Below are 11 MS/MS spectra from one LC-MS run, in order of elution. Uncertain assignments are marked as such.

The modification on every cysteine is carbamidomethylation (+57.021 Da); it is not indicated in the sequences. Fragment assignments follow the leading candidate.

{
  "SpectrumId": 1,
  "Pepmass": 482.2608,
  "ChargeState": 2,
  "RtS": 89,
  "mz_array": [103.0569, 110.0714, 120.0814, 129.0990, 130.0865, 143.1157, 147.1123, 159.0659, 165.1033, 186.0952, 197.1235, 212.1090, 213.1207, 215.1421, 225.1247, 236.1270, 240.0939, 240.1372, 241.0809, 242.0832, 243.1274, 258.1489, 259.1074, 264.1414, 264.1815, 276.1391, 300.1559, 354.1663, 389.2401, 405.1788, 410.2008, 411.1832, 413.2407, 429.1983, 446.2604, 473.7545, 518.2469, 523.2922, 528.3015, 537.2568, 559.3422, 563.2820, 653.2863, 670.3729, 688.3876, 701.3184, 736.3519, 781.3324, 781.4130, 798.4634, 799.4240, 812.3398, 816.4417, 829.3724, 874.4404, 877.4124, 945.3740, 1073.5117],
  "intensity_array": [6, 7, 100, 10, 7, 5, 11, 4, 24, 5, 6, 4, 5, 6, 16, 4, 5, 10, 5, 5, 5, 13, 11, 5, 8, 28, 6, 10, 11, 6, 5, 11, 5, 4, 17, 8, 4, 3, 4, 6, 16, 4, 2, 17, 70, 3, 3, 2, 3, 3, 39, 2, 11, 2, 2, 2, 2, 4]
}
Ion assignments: 147.11 -> y1 +K, 389.24 -> y3 +LE, 446.26 -> y4 +G, 559.34 -> y5 +L, 688.39 -> y6 +E, 816.44 -> y7 +Q, 276.14 -> b2 +FQ, 405.18 -> b3 +E, 130.09 -> y1-17, 258.15 -> y2-18, 670.37 -> y6-18, 799.42 -> y7-17, 259.11 -> b2-17, 473.75 -> prec-17^2, 300.16 -> internal ELG, 413.24 -> internal ELGL, 120.08 -> immonium F
Interpretation: FQELGLEK
Match confidence: 0.99
Competing matches: none found
Chemical formula: C44H70N10O14 | Calculated mass: 962.5073 Da | Backbone bonds with an ion: 6 of 7 | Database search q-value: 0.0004

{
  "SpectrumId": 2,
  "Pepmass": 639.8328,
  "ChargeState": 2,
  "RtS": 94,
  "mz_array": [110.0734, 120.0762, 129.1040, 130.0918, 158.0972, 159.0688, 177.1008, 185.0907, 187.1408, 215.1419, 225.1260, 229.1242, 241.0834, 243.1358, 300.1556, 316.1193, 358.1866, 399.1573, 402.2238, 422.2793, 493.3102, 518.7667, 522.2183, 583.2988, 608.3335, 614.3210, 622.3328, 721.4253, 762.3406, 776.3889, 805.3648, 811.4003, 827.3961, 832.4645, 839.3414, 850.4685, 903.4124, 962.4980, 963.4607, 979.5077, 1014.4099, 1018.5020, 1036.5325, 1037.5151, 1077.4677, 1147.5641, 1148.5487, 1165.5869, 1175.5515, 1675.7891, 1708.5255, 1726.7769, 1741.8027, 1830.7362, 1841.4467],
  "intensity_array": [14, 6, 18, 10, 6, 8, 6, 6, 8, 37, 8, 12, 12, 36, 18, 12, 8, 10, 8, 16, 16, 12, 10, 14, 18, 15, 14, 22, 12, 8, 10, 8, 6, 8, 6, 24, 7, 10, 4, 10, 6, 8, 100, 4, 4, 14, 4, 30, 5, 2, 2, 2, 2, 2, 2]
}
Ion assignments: 422.28 -> y3 +FKK, 493.31 -> y4 +A, 608.33 -> y5 +D, 721.43 -> y6 +L, 850.47 -> y7 +E, 979.51 -> y8 +E, 1036.53 -> y9 +G, 518.77 -> y9^2, 1165.59 -> y10 +E, 583.30 -> y10^2, 243.14 -> b2 +LE, 300.16 -> b3 +G, 129.10 -> y1-18, 832.46 -> y7-18, 962.50 -> y8-17, 1018.50 -> y9-18, 1147.56 -> y10-18, 1148.55 -> y10-17, 225.13 -> b2-18, 215.14 -> a2
Interpretation: LEGEELDAFKK
Match confidence: 0.99
Competing matches: none found
Chemical formula: C57H91N13O20 | Calculated mass: 1277.6503 Da | Backbone bonds with an ion: 8 of 10 | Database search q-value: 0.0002

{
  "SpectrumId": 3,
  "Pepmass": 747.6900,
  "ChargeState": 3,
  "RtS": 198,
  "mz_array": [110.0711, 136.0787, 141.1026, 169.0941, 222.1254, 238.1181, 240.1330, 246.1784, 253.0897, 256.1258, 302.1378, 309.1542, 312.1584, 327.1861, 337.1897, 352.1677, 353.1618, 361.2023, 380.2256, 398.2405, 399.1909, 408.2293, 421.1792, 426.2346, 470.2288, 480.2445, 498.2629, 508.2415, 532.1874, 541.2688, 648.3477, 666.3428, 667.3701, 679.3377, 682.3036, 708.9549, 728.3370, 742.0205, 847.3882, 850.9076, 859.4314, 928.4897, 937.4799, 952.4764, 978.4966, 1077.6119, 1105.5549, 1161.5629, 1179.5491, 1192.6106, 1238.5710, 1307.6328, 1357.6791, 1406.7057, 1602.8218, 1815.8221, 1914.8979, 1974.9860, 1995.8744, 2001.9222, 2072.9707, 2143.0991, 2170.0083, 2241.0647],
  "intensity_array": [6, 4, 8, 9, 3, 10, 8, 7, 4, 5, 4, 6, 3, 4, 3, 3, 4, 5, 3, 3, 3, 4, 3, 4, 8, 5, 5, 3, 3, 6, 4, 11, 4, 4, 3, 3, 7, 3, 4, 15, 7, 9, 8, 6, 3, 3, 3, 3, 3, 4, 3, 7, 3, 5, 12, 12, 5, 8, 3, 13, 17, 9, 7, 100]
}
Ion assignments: 246.18 -> y2 +VK, 361.20 -> y3 +D, 498.26 -> y4 +H, 850.91 -> y15^2, 1815.82 -> y16 +D, 1914.90 -> y17 +V, 2001.92 -> y18 +S, 2072.97 -> y19 +A, 2170.01 -> y20 +P, 169.09 -> b2 +AP, 240.13 -> b3 +A, 426.23 -> b5 +SV, 541.27 -> b6 +D, 1995.87 -> b19, 648.35 -> y6-18, 978.50 -> y9-98, 1192.61 -> y11-98, 1307.63 -> y12-98, 1406.71 -> y13-98, 1602.82 -> y15-98, 859.43 -> y16-98^2, 952.48 -> y18-98^2, 1974.99 -> y19-98, 222.13 -> b3-18, 309.15 -> b4-18, 408.23 -> b5-18, 141.10 -> a2, 398.24 -> a5, 742.02 -> prec-17^3, 421.18 -> internal PAHD, 110.07 -> immonium H
Interpretation: APASVDPVVDDVSRS[Phospho]PAHDVK
Match confidence: 0.90
Competing matches: APASVDPVVDDVS[Phospho]RSPAHDVK 0.10
Chemical formula: C92H150N27O36P | Calculated mass: 2240.0474 Da | Backbone bonds with an ion: 9 of 20

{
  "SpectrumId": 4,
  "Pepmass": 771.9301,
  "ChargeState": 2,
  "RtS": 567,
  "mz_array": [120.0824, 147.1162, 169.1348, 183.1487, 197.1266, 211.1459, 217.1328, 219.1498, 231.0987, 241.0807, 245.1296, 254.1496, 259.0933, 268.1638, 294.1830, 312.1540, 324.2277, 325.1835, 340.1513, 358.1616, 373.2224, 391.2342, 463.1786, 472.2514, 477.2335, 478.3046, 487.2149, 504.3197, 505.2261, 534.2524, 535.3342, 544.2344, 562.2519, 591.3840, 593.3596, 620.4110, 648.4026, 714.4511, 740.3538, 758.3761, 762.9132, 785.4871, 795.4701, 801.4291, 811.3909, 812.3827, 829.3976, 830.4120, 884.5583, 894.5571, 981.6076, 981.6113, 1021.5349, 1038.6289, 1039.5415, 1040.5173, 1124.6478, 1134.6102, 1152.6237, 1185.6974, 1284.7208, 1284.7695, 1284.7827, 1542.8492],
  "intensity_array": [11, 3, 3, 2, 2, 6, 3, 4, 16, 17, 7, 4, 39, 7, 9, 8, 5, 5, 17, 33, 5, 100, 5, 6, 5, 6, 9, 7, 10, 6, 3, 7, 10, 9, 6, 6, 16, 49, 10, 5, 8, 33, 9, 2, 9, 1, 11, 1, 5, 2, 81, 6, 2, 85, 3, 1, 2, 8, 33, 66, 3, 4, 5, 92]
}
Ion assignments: 294.18 -> y2 +FK, 391.23 -> y3 +P, 504.32 -> y4 +I, 714.45 -> y6 +PL, 785.49 -> y7 +A, 884.56 -> y8 +V, 981.61 -> y9 +P, 1038.63 -> y10 +G, 1185.70 -> y11 +F, 593.36 -> y11^2, 1284.77 -> y12 +V, 259.09 -> b2 +EE, 358.16 -> b3 +V, 505.23 -> b4 +F, 562.25 -> b5 +G, 758.38 -> b7 +PV, 829.40 -> b8 +A, 1039.54 -> b10 +PL, 1152.62 -> b11 +I, 373.22 -> y3-18, 241.08 -> b2-18, 340.15 -> b3-18, 487.21 -> b4-18, 544.23 -> b5-18, 740.35 -> b7-18, 811.39 -> b8-18, 1021.53 -> b10-18, 1134.61 -> b11-18, 231.10 -> a2, 477.23 -> a4, 534.25 -> a5, 762.91 -> prec-18^2, 1542.85 -> prec, 169.13 -> internal PV-28, 183.15 -> internal PL-28, 197.13 -> internal PV, 211.15 -> internal PL, 217.13 -> internal PF-28, 245.13 -> internal PF, 254.15 -> internal GPV, 268.16 -> internal PVA, 324.23 -> internal PLI, 325.18 -> internal GPVA, 478.30 -> internal PVAPL, 591.38 -> internal PVAPLI, 120.08 -> immonium F
Interpretation: EEVFGPVAPLIPFK
Match confidence: 0.99
Competing matches: none found
Chemical formula: C76H115N15O19 | Calculated mass: 1541.8494 Da | Backbone bonds with an ion: 10 of 13 | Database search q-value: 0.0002

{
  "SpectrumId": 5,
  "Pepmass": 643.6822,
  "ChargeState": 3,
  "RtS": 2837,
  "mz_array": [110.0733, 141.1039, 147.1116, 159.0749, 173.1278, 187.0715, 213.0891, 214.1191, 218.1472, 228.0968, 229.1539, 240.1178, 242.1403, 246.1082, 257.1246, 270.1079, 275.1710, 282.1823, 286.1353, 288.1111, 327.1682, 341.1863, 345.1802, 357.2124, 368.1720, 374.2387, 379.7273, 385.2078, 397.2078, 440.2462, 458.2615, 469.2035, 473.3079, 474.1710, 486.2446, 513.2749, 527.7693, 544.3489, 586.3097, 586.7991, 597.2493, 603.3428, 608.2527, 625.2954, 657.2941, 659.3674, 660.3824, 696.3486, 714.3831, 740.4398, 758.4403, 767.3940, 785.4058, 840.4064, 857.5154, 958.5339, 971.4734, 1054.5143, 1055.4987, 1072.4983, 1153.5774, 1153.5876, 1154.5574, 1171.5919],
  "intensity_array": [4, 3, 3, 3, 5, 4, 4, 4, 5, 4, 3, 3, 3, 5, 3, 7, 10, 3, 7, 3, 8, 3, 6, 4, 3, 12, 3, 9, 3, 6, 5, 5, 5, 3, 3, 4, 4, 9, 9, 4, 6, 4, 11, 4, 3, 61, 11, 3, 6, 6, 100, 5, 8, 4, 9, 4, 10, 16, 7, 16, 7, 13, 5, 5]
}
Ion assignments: 147.11 -> y1 +K, 218.15 -> y2 +A, 275.17 -> y3 +G, 374.24 -> y4 +V, 473.31 -> y5 +V, 544.35 -> y6 +A, 659.37 -> y7 +D, 758.44 -> y8 +V, 379.73 -> y8^2, 857.52 -> y9 +V, 159.07 -> b2 +TG, 246.11 -> b3 +S, 345.18 -> b4 +V, 458.26 -> b5 +L, 586.31 -> b6 +Q, 714.38 -> b7 +Q, 785.41 -> b8 +A, 971.47 -> b10 +GE, 1171.59 -> b12 +TV, 357.21 -> y4-17, 740.44 -> y8-18, 228.10 -> b3-18, 327.17 -> b4-18, 440.25 -> b5-18, 767.39 -> b8-18, 1054.51 -> b11-18, 1055.50 -> b11-17, 1153.59 -> b12-18, 1154.56 -> b12-17, 187.07 -> internal GE, 257.12 -> internal QQ, 385.21 -> internal VVDA
Interpretation: TGSVLQQAGETVVDAVVGAK
Match confidence: 0.99
Competing matches: none found
Chemical formula: C82H141N23O30 | Calculated mass: 1928.0215 Da | Backbone bonds with an ion: 17 of 19 | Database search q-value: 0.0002

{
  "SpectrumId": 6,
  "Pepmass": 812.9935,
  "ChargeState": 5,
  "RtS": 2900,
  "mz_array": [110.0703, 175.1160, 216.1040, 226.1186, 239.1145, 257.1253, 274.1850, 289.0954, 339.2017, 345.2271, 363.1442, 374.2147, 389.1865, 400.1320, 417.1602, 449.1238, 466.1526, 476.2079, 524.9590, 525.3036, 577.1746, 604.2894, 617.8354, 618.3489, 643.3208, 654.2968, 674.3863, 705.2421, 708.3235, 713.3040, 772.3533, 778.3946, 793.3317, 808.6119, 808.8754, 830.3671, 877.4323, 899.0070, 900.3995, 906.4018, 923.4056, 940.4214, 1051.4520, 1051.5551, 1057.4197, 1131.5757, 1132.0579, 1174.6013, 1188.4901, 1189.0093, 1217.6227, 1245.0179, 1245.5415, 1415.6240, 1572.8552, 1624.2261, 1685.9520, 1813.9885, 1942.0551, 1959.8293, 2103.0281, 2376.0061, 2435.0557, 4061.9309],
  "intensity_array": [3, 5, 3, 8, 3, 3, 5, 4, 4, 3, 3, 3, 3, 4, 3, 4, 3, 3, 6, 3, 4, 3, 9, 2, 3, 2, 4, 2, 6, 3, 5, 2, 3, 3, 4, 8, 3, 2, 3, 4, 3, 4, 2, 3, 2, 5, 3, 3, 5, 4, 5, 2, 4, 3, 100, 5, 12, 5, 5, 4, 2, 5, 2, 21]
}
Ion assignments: 175.12 -> y1 +R, 274.19 -> y2 +V, 345.23 -> y3 +A, 617.84 -> y10^2, 674.39 -> y11^2 +I, 1572.86 -> y13 +PQ, 524.96 -> y13^3, 1685.95 -> y14 +L, 1813.99 -> y15 +Q, 1942.06 -> y16 +Q, 1051.56 -> y17^2 +C, 1131.58 -> y18^2 +C, 476.21 -> b4, 906.40 -> b8, 1415.62 -> b12, 708.32 -> b12^2, 772.35 -> b13^2 +Q, 900.40 -> b15^2 +QQ, 1959.83 -> b16 +C, 2376.01 -> b19 +CQQ, 1188.49 -> b19^2, 1217.62 -> y10-17, 899.01 -> y15-17^2, 1051.45 -> b17-18^2, 226.12 -> internal PQ, 257.13 -> internal QQ, 289.10 -> internal QC, 339.20 -> internal QLP, 389.19 -> internal QM[Oxidation]L, 449.12 -> internal QCC, 110.07 -> immonium H
Interpretation: SQM[Oxidation]LQQSSCHVLQQQCCQQLPQIPEQIRHEAVR
Match confidence: 0.45
Competing matches: SQM[Oxidation]LQQSSCHVLQQQCCQQLPQIPEQLRHEAVR 0.45

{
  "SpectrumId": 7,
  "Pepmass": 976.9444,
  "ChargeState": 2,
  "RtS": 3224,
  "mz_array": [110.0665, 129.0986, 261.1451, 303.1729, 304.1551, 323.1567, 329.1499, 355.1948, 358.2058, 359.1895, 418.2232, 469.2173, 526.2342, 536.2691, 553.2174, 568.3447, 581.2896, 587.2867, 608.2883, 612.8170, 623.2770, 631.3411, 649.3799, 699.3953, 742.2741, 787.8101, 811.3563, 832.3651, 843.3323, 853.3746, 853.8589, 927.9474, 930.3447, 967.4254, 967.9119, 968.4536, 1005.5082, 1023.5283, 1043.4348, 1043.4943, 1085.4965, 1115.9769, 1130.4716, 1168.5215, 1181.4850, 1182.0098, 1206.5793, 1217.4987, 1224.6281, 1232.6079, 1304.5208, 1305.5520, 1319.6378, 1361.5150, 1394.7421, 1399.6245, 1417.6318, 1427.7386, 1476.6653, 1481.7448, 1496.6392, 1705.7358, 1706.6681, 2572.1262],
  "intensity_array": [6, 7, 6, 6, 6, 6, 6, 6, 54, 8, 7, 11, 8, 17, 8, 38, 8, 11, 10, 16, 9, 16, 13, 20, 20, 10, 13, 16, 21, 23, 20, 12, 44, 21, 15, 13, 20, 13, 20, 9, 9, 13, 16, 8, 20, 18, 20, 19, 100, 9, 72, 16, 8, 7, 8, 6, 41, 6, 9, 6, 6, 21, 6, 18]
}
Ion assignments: 742.27 -> y6, 843.33 -> y7 +T, 930.34 -> y8 +S, 1043.43 -> y9 +L, 1130.47 -> y10 +S, 1217.50 -> y11 +S, 1304.52 -> y12 +S, 1417.63 -> y13 +L, 536.27 -> b5, 1023.53 -> b10, 832.37 -> y8-98, 1319.64 -> y13-98, 1399.62 -> y13-18, 355.19 -> b4-18, 631.34 -> b6-18, 1005.51 -> b10-18, 927.95 -> prec-98^2
Interpretation: AISTYLSSSLSTSES[Phospho]PSR
Match confidence: 0.60
Competing matches: AISTYLSSSLSTSESPS[Phospho]R 0.30

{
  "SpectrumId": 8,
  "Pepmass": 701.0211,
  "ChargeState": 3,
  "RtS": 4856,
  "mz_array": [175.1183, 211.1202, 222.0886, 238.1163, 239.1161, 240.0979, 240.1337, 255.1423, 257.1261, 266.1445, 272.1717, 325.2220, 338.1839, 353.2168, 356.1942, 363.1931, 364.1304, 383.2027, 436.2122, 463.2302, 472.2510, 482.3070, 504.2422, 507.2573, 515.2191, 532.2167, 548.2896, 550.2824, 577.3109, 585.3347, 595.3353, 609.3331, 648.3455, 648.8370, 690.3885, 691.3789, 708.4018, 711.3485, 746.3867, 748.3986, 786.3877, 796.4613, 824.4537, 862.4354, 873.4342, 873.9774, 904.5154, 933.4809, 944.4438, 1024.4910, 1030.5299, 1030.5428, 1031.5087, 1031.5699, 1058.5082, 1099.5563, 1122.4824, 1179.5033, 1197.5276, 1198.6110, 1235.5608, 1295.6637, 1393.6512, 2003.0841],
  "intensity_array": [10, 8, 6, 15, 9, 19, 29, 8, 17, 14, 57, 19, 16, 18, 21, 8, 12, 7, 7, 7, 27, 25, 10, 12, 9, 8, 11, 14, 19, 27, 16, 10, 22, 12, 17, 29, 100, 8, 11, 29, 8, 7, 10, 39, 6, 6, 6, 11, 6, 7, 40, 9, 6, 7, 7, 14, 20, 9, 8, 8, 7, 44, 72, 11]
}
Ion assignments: 175.12 -> y1 +R, 272.17 -> y2 +P, 472.25 -> y4 +AE, 585.33 -> y5 +I, 748.40 -> y6 +Y, 862.44 -> y7 +N, 933.48 -> y8 +A, 1030.53 -> y9 +P, 1197.53 -> y10 +S[Phospho], 1393.65 -> y12 +PV, 873.43 -> y16^2, 257.13 -> b2 +QQ, 356.19 -> b3 +V, 708.40 -> b7, 255.14 -> y2-17, 383.20 -> y3-18, 1099.56 -> y10-98, 550.28 -> y10-98^2, 1198.61 -> y11-98, 1295.66 -> y12-98, 648.35 -> y12-98^2, 873.98 -> y17-98^2, 239.12 -> b2-18, 240.10 -> b2-17, 338.18 -> b3-18, 507.26 -> b5-17, 577.31 -> b6-18, 690.39 -> b7-18, 691.38 -> b7-17, 240.13 -> internal PAA, 353.22 -> internal PAAI, 532.22 -> internal PVS[Phospho]PA
Interpretation: QQVPAAIPVS[Phospho]PANYIAEPR
Match confidence: 0.99
Competing matches: none found
Chemical formula: C91H146N25O30P | Calculated mass: 2100.0405 Da | Backbone bonds with an ion: 12 of 18 | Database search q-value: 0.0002

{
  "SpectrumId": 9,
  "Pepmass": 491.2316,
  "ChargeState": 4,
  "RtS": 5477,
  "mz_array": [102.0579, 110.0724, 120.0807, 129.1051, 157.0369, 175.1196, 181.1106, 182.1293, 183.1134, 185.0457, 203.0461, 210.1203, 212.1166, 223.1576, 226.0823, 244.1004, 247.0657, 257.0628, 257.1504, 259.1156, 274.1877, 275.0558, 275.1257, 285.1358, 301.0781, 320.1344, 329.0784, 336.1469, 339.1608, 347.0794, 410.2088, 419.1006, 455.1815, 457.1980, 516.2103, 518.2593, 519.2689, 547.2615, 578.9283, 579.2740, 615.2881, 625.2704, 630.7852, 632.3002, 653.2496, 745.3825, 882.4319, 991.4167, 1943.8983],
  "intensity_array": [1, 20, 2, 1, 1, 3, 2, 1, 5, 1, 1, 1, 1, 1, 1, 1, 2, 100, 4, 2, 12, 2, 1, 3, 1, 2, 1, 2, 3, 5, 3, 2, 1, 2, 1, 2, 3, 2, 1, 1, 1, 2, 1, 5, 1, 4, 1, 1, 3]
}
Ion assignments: 175.12 -> y1 +R, 274.19 -> y2 +V, 518.26 -> y4 +ED, 632.30 -> y5 +N, 745.38 -> y6 +L, 882.43 -> y7 +H, 630.79 -> y10^2 +FCA, 578.93 -> y14^3, 210.12 -> b2-18, 339.16 -> b3-18, 410.21 -> b4-18, 547.26 -> b5-18, 991.42 -> b8-18, 110.07 -> immonium H, 120.08 -> immonium F
Interpretation: QVEAHHFCAHLNEDVR
Match confidence: 0.99
Competing matches: none found
Chemical formula: C83H124N28O26S | Calculated mass: 1960.8962 Da | Backbone bonds with an ion: 8 of 15 | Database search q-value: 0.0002

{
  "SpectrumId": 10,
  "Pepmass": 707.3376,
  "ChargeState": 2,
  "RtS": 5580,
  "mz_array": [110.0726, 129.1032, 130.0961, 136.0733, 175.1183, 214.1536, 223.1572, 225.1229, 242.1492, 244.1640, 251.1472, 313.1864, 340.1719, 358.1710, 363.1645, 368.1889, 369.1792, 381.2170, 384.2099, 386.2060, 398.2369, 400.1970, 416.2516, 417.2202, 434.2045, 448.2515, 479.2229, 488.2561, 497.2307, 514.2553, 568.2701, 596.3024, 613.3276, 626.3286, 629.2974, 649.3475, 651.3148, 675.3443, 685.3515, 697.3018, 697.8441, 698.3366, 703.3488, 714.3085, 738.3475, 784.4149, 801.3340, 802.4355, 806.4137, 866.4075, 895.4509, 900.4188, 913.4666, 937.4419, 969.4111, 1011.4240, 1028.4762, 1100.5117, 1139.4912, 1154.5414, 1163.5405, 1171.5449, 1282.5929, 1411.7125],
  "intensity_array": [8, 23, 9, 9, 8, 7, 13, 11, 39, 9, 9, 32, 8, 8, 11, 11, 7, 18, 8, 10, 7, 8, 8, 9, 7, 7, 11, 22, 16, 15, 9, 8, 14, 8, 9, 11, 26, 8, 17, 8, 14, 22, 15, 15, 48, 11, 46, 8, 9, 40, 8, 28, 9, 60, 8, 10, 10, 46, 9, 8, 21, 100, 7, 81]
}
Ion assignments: 714.31 -> y6, 801.33 -> y7 +S, 900.42 -> y8 +V, 1028.48 -> y9 +Q, 629.30 -> y11^2 +TQ, 386.21 -> b4, 514.26 -> b5 +Q, 613.33 -> b6 +V, 416.25 -> y4-98, 703.35 -> y7-98, 802.44 -> y8-98, 1011.42 -> y9-17, 1139.49 -> y10-17, 368.19 -> b4-18, 369.18 -> b4-17, 497.23 -> b5-17, 596.30 -> b6-17, 129.10 -> a2, 698.34 -> prec-18^2, 358.17 -> internal TQQ
Interpretation: GVTQQVSAESS[Phospho]LK
Match confidence: 0.50
Competing matches: GVTQQVSAES[Phospho]SLK 0.50
Looks chimeric with: LQAYAQSYANQR, 2+, precursor 706.85. Ions: 175.12 -> y1, 242.15 -> b2, 313.19 -> b3, 417.22 -> y3, 488.26 -> y4, 675.34 -> b6, 1100.51 -> y9

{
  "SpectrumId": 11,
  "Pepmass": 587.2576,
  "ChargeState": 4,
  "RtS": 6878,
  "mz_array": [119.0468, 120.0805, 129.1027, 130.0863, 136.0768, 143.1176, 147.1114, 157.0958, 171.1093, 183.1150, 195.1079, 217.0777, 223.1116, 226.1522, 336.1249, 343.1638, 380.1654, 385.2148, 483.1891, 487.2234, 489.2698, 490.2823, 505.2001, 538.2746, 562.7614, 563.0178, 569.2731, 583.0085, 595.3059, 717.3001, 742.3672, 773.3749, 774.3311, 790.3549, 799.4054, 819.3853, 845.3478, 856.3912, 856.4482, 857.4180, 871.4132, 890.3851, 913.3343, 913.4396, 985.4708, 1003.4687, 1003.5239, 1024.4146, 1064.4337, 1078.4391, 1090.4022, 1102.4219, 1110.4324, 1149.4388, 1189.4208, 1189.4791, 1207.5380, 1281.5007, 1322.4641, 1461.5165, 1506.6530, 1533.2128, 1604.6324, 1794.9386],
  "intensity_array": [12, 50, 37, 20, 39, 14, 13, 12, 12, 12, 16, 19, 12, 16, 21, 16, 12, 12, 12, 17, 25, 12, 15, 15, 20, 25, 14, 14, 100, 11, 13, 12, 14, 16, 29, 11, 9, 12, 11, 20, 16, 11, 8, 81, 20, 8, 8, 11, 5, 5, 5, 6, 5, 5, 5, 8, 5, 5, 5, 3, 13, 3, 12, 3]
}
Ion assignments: 147.11 -> y1 +K, 595.31 -> y5, 742.37 -> y6 +F, 799.41 -> y7 +G, 913.44 -> y9 +GG, 226.15 -> b2 +KP, 157.10 -> b3^2 +S, 569.27 -> b12^2, 717.30 -> b14^2 +S[Phospho]E, 1604.63 -> b17 +GGG, 129.10 -> y1-18, 130.09 -> y1-17, 1506.65 -> b17-98, 562.76 -> prec-98^4, 583.01 -> prec-17^4, 483.19 -> internal FGDY, 120.08 -> immonium F, 136.08 -> immonium Y
Interpretation: KPSGGSHGGKDES[Phospho]EGGGFGDYLK
Match confidence: 0.35
Competing matches: KPSGGS[Phospho]HGGKDESEGGGFGDYLK 0.30; KPS[Phospho]GGSHGGKDESEGGGFGDYLK 0.20

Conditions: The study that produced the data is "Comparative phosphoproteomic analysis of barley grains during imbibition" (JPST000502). Embryos from imbibed half-grains were extracted in 8 M urea, digested with Lys-C and trypsin, and SDB-XC desalted. Phosphopeptides were enriched by HAMMOC titania tips and analysed by LC-MS/MS on a TripleTOF 5600. The sample: organism: Hordeum vulgare; strain: Golden Promise; material: embryo; extract: phosphopeptide enrichment (HAMMOC, titania). Peptides were generated by digestion with trypsin. Data were collected on TripleTOF 5600.